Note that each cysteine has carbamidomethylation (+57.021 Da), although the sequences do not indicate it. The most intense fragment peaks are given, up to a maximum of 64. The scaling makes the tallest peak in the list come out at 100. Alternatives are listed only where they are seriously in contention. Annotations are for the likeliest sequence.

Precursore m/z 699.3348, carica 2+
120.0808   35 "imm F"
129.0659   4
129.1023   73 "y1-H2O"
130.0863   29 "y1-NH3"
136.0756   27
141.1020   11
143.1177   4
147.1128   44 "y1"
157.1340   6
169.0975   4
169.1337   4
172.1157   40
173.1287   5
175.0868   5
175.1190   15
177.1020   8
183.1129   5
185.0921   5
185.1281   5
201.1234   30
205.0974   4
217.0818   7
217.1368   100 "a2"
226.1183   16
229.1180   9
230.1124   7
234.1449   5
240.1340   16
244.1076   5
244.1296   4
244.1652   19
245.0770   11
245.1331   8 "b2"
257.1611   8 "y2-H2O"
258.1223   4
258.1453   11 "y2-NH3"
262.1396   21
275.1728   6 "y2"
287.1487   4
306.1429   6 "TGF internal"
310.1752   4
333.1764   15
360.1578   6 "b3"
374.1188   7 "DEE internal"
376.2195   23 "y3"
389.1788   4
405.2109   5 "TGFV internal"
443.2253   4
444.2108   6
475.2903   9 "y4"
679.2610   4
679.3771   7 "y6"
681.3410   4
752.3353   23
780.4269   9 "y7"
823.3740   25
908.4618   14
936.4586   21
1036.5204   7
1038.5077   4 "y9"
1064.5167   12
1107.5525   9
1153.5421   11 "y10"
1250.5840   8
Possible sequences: {"MIDEETGFVTQK": "99%"}
PTMs: none
Theoretical neutral mass: 1396.6544 Da
Error: +0.4 ppm
Share of listed intensity explained: 46%
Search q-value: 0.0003
Source protein: Uncharacterized protein (TDE_2244, Q73KH4)
Measured neutral mass: 1396.655 Da

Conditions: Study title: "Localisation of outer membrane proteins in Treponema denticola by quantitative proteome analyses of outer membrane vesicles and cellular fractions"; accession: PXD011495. Species sampled: Treponema denticola ATCC 35405. Digestion was done with trypsin. MS instrument: Q Exactive.